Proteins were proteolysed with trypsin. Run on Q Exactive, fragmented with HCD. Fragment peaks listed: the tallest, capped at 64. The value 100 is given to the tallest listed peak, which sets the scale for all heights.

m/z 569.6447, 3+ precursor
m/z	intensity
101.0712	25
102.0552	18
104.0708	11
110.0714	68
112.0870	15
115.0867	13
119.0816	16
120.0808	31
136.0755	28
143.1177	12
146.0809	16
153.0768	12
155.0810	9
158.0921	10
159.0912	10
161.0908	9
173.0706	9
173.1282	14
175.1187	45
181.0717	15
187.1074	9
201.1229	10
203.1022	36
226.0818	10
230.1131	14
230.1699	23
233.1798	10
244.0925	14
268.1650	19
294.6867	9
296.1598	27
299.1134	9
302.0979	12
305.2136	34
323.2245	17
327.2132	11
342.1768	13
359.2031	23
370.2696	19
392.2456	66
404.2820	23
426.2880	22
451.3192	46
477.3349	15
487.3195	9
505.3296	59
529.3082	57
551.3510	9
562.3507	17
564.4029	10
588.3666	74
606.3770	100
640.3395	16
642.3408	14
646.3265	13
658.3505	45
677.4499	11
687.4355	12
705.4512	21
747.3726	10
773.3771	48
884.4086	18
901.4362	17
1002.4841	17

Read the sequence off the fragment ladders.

Precursor m/z 569.6447 at 3+ works out to 1705.912 Da neutral mass.

With water plus a proton (19.018) as the starting point, the y ladder from the C-terminus reads:
y2 203.1022: +184.0844 = possibly P + S (order not shown)
y3 359.2031: +156.1009 = R
y5 529.3082: +170.1051 = possibly A + V, or G + L/I (order not shown)
y6 658.3505: +129.0423 = E
y7 773.3771: +115.0266 = D
y8 901.4362: +128.0591 = Q
y9 1002.4841: +101.0479 = T
From the end of the y ladder to the whole peptide (MH+): 704.44 = an unread stretch

Start at 1.007 (a proton) and follow the b series from the N-terminus:
b1 392.2456: +391.2383 = S with the terminal +304.21
b2 505.3296: +113.0840 = L/I
b3 606.3770: +101.0474 = T
b4 705.4512: +99.0742 = V

Putting the steps together: (tmtpro)-SLTVTQDE[170.1051 Da]R[184.0844 Da]. This is not a full sequence. I and L are not distinguished.

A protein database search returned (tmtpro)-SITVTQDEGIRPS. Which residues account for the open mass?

- GI: calculated 170.106, observed 170.1051
- PS: calculated 184.085, observed 184.0844
Peptide mass: 1705.917 Da (calculated).

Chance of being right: 99%
Labelled peaks: 606.3770 -> b3, 588.3666 -> b3-H2O, 392.2456 -> b1, 505.3296 -> b2, 529.3082 -> y5, 773.3771 -> y7, 658.3505 -> y6, 203.1022 -> y2, 305.2136 -> tag ion, 101.0712 -> Q immonium, 359.2031 -> y3, 705.4512 -> b4, 102.0552 -> E immonium, 884.4086 -> y8-NH3, 901.4362 -> y8, 1002.4841 -> y9, 640.3395 -> y6-H2O, 112.0870 -> R-NH3 immonium, 477.3349 -> a2, 230.1131 -> internal-TQ, 244.0925 -> internal-QD, 173.1282 -> internal-TV-CO, 342.1768 -> y3-NH3, 302.0979 -> internal-DEG, 687.4355 -> b4-H2O, 327.2132 -> internal-GIR, 677.4499 -> a4, 201.1229 -> internal-TV, 487.3195 -> b2-H2O